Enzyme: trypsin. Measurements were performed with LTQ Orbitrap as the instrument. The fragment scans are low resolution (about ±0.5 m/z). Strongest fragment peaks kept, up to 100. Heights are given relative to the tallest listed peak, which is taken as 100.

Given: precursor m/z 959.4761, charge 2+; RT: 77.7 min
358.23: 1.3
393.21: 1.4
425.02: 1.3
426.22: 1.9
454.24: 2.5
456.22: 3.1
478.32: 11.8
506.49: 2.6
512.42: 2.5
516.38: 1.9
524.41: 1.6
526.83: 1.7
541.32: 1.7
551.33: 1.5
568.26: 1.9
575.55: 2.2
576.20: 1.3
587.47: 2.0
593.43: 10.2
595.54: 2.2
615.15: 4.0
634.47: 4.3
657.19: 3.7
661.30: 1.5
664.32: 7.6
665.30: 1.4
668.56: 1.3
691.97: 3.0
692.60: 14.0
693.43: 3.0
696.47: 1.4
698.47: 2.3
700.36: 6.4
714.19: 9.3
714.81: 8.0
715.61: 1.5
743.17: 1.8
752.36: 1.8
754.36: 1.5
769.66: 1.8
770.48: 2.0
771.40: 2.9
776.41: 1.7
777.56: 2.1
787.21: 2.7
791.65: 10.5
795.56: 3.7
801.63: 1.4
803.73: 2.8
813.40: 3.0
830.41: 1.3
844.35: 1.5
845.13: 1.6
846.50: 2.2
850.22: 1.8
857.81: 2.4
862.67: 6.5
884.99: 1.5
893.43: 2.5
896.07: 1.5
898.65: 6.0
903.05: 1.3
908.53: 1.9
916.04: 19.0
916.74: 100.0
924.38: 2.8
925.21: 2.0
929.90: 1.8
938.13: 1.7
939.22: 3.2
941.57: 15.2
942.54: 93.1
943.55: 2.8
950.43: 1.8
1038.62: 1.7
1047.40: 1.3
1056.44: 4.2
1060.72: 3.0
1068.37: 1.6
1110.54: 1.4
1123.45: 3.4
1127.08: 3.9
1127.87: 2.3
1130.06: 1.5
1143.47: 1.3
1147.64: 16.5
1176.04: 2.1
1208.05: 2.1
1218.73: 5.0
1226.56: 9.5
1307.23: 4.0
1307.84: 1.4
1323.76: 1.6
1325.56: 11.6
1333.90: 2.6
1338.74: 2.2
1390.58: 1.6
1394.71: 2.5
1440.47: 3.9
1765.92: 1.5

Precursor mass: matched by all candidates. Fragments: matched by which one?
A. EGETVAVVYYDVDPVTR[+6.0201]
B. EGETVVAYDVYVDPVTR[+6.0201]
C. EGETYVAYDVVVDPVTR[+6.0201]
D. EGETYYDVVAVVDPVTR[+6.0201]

It is D, EGETYYDVVAVVDPVTR[+6.0201].

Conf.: near certain, 99%
Ion assignments:
y4: 478.32
y5: 593.43
y6: 692.60
y7: 791.65
y8: 862.67
y10: 1060.72
y12: 1338.74
b9: 1056.44
b11: 1226.56
b12: 1325.56
b13: 1440.47
y6 13C: 693.43